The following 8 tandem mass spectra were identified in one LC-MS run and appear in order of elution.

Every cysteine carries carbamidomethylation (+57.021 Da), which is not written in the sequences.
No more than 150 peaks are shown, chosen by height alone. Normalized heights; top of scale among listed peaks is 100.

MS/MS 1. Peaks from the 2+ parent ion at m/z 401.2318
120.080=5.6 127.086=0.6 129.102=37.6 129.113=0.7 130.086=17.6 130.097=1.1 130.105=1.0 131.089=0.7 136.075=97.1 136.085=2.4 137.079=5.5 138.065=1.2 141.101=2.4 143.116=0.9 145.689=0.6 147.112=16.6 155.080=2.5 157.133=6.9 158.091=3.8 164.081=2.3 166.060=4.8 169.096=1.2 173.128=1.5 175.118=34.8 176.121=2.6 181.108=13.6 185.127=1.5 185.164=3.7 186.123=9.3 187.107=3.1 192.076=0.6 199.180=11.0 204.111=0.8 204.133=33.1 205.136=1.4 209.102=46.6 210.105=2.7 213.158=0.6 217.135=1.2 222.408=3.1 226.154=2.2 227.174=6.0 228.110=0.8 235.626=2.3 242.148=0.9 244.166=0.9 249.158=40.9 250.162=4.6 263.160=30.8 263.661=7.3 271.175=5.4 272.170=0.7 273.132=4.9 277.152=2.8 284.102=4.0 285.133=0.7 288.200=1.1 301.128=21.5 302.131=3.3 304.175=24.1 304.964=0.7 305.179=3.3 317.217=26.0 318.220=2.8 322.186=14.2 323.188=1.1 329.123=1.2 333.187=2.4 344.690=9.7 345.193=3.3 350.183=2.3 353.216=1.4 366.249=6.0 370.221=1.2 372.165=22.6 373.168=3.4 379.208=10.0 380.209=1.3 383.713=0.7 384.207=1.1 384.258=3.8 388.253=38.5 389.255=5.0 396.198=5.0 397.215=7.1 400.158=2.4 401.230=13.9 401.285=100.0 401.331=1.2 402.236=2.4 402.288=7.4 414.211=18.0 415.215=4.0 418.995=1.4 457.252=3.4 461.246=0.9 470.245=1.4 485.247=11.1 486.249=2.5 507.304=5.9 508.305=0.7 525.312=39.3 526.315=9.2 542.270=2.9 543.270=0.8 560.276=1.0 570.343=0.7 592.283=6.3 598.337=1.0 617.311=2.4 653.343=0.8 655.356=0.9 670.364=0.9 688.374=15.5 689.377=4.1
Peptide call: LYHALGK, firm, 99%
Assignments:
immonium Y 136.075
int(HA) 209.102
a2 249.158
y5 525.312
y4 388.253
y1-H2O 129.102
y2 204.133
y5^2 263.160
y3 317.217
int(YHA) 372.165
int(YH) 301.128
b3 414.211
y1-NH3 130.086
y1 147.112
y6 688.374
int(HAL) 322.186
prec^2 401.230
int(HA-CO) 181.108
b4 485.247
int(HALG) 379.208
y6^2 344.690
y2-H2O 186.123
y5 iso1 526.315
y5^2 iso1 263.661
int(AL-CO) 157.133
immonium Y iso1 137.079
y4 iso1 389.255
b3-H2O 396.198
int(YH-CO) 273.132
a2 iso1 250.162
y6 iso1 689.377
b3 iso1 415.215
a4 457.252
int(YHA) iso1 373.168
int(YH) iso1 302.131
y6^2 iso1 345.193
y2-NH3 187.107
y3 iso1 318.220
b2 277.152
int(HA) iso1 210.105
b4 iso1 486.249
int(AL) 185.127
y2 iso1 205.136
int(HALG) iso1 380.209
int(HAL) iso1 323.188
b5 598.337
b6 655.356
int(ALG) 242.148
y1-NH3 iso1 131.089

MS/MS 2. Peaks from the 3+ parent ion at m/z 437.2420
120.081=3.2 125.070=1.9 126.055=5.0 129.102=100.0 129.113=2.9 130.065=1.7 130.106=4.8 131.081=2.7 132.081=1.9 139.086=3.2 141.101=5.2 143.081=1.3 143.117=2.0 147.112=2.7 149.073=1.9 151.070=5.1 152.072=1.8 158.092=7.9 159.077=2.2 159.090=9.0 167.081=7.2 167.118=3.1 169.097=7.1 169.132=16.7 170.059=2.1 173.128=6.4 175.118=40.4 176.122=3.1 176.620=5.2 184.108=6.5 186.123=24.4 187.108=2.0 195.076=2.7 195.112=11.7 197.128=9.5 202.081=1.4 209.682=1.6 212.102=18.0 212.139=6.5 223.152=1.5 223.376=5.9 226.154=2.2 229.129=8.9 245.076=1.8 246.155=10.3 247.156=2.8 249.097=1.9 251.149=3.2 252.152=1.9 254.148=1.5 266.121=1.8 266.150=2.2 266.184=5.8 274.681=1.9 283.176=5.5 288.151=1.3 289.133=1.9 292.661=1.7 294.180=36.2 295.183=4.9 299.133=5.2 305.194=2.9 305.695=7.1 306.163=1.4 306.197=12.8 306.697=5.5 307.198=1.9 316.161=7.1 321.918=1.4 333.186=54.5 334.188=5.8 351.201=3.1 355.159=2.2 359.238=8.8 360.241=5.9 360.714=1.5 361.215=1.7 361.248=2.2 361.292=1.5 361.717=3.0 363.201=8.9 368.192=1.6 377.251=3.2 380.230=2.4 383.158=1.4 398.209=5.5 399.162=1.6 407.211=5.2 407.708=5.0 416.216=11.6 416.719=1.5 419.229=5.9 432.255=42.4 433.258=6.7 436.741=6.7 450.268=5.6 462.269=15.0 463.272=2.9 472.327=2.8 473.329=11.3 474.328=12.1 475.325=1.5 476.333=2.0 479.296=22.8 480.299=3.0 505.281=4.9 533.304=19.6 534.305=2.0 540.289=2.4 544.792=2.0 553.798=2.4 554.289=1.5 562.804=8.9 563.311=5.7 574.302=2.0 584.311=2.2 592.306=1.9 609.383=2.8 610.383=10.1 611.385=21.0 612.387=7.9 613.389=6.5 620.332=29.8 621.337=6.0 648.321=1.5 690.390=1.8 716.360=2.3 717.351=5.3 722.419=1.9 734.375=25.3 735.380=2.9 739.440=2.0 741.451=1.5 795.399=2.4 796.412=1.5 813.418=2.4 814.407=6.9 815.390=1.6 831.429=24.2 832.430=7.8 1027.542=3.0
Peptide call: GKPPVPNSTVSAR, firm, 99%
Assignments:
y3 333.186
y4 432.255
y1 175.118
int(PPV) 294.180
y6 620.332
y7 734.375
b2 186.123
y8 831.429
b5 479.296
y5 533.304
int(PN) 212.102
int(PV-CO) 169.132
b5-NH3 462.269
int(PP) 195.112
y8^2 416.216
y2 246.155
int(PV) 197.128
b4-NH3 363.201
y2-NH3 229.129
y11^2 562.804
y1-NH3 158.092
y8 iso1 832.430
b2-NH3 169.097
y3-NH3 316.161
y8-NH3 814.407
y4 iso1 433.258
int(PN-CO) 184.108
y6 iso1 621.337
y3 iso1 334.188
y11^2 iso1 563.311
b3 283.176
y7-NH3 717.351
int(PNS) 299.133
y8-H2O^2 407.211
y8-NH3^2 407.708
int(PPV) iso1 295.183
int(PP-CO) 167.118
y1 iso1 176.122
b5 iso1 480.299
y10 1027.542
immonium R 129.113
b5-NH3 iso1 463.272
y7 iso1 735.380
y2 iso1 247.156
int(SA-CO) 131.081
y11-H2O^2 553.798
b4 380.230
y8-H2O 813.418
y7-H2O 716.360
b3-NH3 266.150
int(SA) 159.077
int(KP) 226.154
int(VS) 187.108
y5 iso1 534.305
int(PPVPNS) 592.306
b7 690.390
y11-NH3^2 554.289
y8^2 iso1 416.719
int(NS) 202.081

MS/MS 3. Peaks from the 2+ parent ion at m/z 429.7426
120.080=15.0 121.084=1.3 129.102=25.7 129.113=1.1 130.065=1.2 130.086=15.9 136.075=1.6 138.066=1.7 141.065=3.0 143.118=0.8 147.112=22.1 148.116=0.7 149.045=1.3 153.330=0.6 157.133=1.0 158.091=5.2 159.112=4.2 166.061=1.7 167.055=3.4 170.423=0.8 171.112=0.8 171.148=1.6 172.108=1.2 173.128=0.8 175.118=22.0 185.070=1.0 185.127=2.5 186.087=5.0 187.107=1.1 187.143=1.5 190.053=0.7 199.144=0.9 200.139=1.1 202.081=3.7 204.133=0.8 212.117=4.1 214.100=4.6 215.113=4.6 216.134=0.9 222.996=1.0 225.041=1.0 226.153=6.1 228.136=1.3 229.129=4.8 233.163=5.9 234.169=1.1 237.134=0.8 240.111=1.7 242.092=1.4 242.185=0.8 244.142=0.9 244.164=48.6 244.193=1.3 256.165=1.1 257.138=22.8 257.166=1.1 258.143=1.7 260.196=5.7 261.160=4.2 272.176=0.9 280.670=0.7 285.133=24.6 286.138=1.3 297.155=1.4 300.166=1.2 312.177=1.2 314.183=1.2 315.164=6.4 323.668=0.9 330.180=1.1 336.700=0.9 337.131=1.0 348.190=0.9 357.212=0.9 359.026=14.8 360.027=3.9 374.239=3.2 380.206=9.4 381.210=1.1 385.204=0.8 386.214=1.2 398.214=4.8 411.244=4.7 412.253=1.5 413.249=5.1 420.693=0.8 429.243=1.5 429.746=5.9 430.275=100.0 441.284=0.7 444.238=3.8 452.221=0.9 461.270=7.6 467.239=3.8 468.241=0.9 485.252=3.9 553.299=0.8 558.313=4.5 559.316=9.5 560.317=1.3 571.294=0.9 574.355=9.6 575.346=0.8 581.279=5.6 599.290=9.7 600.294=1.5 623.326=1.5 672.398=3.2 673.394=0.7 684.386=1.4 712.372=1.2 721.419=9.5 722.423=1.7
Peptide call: HFLSNLK, firm, 99%
Assignments:
y1-H2O 129.102
b2 285.133
a2 257.138
y1 147.112
y1-NH3 130.086
immonium F 120.080
b5 599.290
y5 574.355
y6 721.419
b3-H2O 380.206
y4 461.270
int(LSN) 315.164
int(FL-CO) 233.163
prec^2 429.746
y2 260.196
b5-H2O 581.279
b3 398.214
int(FL) 261.160
b4 485.252
b4-H2O 467.239
y4-NH3 444.238
int(SN) 202.081
y3 374.239
y6 iso1 722.423
a2 iso1 258.143
b5 iso1 600.294
int(LSN-H2O) 297.155
immonium F iso1 121.084
b2 iso1 286.138
b6 712.372
int(FL-CO) iso1 234.169
b3-H2O iso1 381.210
int(FLS-H2O) 330.180
y3-NH3 357.212
b4-H2O iso1 468.241
a5 571.294
int(FLS) 348.190
y2-H2O 242.185
y1 iso1 148.116

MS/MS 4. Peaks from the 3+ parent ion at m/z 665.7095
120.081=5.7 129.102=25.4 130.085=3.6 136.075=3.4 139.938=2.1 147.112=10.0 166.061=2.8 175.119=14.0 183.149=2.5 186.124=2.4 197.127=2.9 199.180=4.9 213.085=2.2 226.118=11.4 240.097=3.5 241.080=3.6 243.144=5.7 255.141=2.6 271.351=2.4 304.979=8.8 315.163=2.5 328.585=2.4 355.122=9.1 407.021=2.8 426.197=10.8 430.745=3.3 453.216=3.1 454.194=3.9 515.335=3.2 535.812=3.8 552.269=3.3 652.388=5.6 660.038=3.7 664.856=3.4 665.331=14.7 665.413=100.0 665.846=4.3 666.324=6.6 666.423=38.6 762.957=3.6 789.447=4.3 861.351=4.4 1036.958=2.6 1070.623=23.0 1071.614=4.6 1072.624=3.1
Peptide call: QEGGVVINKPIAHHLLNR, good, 90%
Assignments:
y9 1070.623
y1 175.119
b4-NH3 355.122
int(NK) 243.144
y5 652.388
y6 789.447
b5-NH3 454.194
y9^2 535.812
prec-NH3^3 660.038
y13^2 762.957
b2-NH3 241.080
b2-H2O 240.097
y7^2 430.745
y4 515.335

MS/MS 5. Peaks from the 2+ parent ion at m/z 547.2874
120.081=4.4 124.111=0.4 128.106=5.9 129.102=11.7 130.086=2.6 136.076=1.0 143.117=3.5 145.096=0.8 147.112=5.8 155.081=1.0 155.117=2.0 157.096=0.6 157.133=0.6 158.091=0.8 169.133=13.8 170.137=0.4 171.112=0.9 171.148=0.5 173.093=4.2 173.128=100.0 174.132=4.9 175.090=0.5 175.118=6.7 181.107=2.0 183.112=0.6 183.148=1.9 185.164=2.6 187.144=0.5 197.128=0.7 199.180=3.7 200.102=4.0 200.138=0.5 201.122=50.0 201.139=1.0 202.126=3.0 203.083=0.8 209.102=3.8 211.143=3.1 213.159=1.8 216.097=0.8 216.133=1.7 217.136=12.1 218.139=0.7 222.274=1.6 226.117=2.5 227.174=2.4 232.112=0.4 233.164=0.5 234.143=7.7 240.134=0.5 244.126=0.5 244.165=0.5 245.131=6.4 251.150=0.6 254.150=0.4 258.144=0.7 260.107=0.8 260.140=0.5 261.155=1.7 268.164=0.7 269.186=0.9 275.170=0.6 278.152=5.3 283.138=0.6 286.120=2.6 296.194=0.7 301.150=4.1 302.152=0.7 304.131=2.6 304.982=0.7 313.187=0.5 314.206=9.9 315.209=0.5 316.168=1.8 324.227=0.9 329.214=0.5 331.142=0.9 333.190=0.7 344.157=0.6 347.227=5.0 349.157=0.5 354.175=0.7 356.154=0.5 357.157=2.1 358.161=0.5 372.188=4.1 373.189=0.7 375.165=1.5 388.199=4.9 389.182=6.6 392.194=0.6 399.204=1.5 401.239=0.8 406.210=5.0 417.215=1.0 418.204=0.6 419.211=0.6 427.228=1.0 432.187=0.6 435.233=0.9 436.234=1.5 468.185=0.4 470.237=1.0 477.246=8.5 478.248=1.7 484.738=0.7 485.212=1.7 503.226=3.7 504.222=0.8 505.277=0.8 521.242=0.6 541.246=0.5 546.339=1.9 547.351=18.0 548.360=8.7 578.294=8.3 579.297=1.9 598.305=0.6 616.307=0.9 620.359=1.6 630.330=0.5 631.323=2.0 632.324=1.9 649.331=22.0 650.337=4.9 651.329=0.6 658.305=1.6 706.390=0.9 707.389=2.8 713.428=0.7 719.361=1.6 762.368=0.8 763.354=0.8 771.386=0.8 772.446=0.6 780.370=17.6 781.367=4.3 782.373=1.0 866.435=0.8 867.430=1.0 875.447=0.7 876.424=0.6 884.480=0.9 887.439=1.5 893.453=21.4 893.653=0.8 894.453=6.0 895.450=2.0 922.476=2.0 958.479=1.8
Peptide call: TVLMATAQMK, firm, 99%
Assignments:
a2 173.128
b2 201.122
y6 649.331
y8 893.453
y7 780.370
int(LM-CO) 217.136
y1-H2O 129.102
b3 314.206
y4 477.246
y5 578.294
y3-NH3 389.182
int(LM) 245.131
y8 iso1 894.453
y1 147.112
y2 278.152
y3 406.210
y6 iso1 650.337
a2 iso1 174.132
y3-H2O 388.199
y7 iso1 781.367
int(AT) 173.093
int(ATAQ) 372.188
int(TAQ) 301.150
int(AQ) 200.102
b2 iso1 202.126
int(VL-CO) 185.164
y1-NH3 130.086
int(MAT-H2O) 286.120
int(MAT) 304.131
int(ATA-H2O) 226.117
y6-H2O 631.323
y8 iso2 895.450
y5 iso1 579.297
int(VL) 213.159
int(LMA) 316.168
y4 iso1 478.248
int(MATA) 375.165
y7 iso2 782.373
int(AT-H2O) 155.081
int(LMAT) 417.215
int(AQM) 331.142
int(MA) 203.083
int(AT-CO) 145.096
int(QM) 260.107
y8-H2O 875.447
int(ATAQ) iso1 373.189
b3-H2O 296.194
int(TAQ) iso1 302.152
int(LM-CO) iso1 218.139
int(TAQM) 432.187
b2-H2O 183.112
y8-NH3 876.424
int(TAQ-H2O) 283.138
y2-H2O 260.140
int(MA-CO) 175.090
int(ATA) 244.126
b3 iso1 315.209
int(QM-CO) 232.112

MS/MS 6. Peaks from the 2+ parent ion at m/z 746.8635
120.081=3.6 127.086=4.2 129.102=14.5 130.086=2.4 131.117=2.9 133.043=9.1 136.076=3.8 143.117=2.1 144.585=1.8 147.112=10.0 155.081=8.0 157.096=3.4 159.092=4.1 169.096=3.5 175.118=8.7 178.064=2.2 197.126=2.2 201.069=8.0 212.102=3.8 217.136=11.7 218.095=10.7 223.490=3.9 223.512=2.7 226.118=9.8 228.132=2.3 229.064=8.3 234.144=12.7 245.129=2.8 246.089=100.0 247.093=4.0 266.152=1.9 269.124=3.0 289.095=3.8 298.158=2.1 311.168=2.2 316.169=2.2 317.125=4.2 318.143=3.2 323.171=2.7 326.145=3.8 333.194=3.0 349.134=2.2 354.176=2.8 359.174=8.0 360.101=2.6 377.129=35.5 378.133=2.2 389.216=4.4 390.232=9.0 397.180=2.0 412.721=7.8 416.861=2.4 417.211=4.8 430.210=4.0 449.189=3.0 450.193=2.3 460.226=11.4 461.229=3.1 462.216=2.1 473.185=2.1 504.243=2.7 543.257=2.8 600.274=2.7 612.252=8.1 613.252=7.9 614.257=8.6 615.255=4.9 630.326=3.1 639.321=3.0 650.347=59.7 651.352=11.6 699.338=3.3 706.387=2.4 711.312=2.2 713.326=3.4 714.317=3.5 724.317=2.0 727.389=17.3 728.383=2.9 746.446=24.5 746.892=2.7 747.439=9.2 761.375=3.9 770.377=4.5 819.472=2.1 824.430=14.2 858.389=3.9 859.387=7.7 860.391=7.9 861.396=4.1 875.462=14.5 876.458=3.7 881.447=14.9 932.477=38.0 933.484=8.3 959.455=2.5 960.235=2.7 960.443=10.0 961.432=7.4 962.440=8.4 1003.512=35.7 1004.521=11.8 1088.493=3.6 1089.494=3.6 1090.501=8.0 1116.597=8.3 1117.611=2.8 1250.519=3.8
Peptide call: MNMLAGPQPYGVSK, firm, 99%
Assignments:
b2 246.089
y6 650.347
y9 932.477
y10 1003.512
b3 377.129
y8 875.462
y1-H2O 129.102
y2 234.144
y10 iso1 1004.521
int(ML-CO) 217.136
y6 iso1 651.352
a2 218.095
y1 147.112
int(PQ) 226.118
y4 390.232
b2-NH3 229.064
y11 1116.597
y9 iso1 933.484
int(NML) 359.174
int(GP) 155.081
int(PYGV) 417.211
int(GP-CO) 127.086
int(NMLA) 430.210
b2 iso1 247.093
y7-NH3 761.375
immonium Y 136.076
y8 iso1 876.458
int(PYG) 318.143
int(ML) 245.129
int(AGPQ) 354.176
int(PQPYG) 543.257
int(PYGVS) 504.243
int(PQP) 323.171
b3-NH3 360.101
y1-NH3 130.086
b3 iso1 378.133
int(MLA) 316.169
a3 349.134
b4-NH3 473.185
Another precursor seems to contribute: GVVGPGPAAIAAPGGGGAGPPAVGGGGGR/3 at m/z 746.73, with b2 157.096, y1 175.118, y6 460.226, y8 630.326, b9 706.387, b10 819.472, y10 824.430

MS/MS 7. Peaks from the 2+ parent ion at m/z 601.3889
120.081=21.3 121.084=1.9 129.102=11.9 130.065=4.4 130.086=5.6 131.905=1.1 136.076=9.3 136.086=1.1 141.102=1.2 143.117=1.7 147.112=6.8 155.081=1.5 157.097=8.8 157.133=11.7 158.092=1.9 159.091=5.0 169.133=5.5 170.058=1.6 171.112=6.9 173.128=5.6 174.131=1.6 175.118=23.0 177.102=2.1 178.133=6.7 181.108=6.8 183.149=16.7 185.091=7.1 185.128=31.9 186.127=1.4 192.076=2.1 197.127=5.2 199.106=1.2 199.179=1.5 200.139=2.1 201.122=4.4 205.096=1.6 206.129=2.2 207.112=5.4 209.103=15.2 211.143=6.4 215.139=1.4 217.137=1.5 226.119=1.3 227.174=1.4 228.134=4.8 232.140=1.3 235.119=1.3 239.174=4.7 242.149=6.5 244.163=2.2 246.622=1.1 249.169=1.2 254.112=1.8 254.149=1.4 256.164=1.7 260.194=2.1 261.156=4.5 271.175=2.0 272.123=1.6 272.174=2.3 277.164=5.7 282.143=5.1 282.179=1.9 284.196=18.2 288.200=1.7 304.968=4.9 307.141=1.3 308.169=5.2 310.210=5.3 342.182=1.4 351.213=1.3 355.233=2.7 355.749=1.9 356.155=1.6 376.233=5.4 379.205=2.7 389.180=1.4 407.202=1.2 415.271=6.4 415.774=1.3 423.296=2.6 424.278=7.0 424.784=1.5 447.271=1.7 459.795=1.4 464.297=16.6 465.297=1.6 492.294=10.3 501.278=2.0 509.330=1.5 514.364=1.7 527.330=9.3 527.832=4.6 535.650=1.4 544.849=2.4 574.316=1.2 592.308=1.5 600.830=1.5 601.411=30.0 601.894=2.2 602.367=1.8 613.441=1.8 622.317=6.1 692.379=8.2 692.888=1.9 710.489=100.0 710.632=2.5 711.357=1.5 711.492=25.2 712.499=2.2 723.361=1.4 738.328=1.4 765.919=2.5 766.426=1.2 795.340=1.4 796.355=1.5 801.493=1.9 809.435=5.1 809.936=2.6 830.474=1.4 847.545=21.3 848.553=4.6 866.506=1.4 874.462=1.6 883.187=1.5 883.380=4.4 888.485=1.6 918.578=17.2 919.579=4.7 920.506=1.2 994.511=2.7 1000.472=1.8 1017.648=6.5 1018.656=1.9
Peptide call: LAVAHPVLLLR, firm, 99%
Assignments:
y6 710.489
b2 185.128
y6 iso1 711.492
y1 175.118
y7 847.545
b3 284.196
y8 918.578
a5 464.297
int(AH) 209.103
a2 157.133
b5 492.294
y7^2 424.278
int(AV) 171.112
int(AH-CO) 181.108
int(AVA) 242.149
y9 1017.648
int(PV-CO) 169.133
int(PVL) 310.210
int(VAH) 308.169
int(PV) 197.127
y8 iso1 919.579
y7 iso1 848.553
int(AVAH) 379.205
b4 355.233
int(PVLL) 423.296
y10^2 544.849
y6 iso2 712.499
y2-NH3 271.175
y6^2 355.749
y1-NH3 158.092
y9 iso1 1018.656
b8 801.493
y5 613.441
int(AV-CO) 143.117
y4 514.364
int(HPVL) 447.271
y2 288.200
a5 iso1 465.297
int(LL-CO) 199.179
y7^2 iso1 424.784
y9^2 509.330
int(LL) 227.174
y8^2 459.795
int(HP) 235.119

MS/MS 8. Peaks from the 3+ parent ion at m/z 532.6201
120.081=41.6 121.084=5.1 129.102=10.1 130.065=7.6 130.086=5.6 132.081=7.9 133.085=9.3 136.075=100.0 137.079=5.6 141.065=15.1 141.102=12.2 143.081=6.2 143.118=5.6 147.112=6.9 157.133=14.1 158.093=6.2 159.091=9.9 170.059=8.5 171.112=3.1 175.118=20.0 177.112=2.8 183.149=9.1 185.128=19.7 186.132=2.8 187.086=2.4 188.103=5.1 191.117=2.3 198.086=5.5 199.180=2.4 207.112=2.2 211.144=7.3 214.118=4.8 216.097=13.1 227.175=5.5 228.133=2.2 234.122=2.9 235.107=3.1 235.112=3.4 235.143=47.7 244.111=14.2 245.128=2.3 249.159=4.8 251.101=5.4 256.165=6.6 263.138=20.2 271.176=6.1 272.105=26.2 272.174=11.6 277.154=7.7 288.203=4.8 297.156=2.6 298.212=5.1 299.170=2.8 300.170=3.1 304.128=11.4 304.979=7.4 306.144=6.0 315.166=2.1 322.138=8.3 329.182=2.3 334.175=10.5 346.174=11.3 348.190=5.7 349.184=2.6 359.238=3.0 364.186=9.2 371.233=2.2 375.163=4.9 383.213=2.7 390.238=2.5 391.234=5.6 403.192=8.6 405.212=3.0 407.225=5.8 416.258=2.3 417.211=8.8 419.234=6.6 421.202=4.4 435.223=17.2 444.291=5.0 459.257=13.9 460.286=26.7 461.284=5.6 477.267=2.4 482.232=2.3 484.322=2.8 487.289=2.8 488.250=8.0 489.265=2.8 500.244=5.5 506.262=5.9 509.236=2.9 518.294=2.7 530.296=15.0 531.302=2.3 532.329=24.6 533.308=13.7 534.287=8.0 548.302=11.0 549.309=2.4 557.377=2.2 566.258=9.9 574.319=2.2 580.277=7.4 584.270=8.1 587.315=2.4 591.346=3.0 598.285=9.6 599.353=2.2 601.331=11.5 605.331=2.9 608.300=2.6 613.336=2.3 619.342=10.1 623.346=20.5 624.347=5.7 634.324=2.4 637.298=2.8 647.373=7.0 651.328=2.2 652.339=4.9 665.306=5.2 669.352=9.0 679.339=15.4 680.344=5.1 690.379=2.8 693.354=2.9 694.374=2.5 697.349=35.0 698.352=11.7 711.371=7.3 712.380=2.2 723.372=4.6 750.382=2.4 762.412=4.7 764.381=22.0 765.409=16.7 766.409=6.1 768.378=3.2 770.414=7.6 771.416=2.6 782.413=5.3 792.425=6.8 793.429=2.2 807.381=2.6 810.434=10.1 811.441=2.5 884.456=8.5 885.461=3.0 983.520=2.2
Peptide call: NTVQGIVNFYTALR, firm, 99%
Assignments:
immonium Y 136.075
immonium F 120.081
y4 460.286
y5 623.346
y1 175.118
b2 216.097
y7 884.456
y6 770.414
y1-NH3 158.093
y2-NH3 271.176
y5 iso1 624.347
immonium Y iso1 137.079
b2-H2O 198.086
b5 500.244
immonium F iso1 121.084
a2 188.103
y2 288.203
y7 iso1 885.461
y3 359.238
y5-H2O 605.331
int(QGI) 299.170
y6 iso1 771.416
b3-H2O 297.156
b7-H2O 694.374
b5-H2O 482.232
int(TVQ) 329.182
y8 983.520
b3 315.166

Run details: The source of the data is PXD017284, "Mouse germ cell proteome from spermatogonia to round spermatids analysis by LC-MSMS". The sample analysed here came from Mus musculus. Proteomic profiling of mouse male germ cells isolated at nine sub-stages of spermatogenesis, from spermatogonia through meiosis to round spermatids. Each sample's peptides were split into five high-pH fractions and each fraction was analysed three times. Recorded for this sample: material: male germ cells; fraction: fraction 5. Peptides were produced with trypsin as the protease. Instrument used: Q Exactive HF. Fragmentation used: HCD.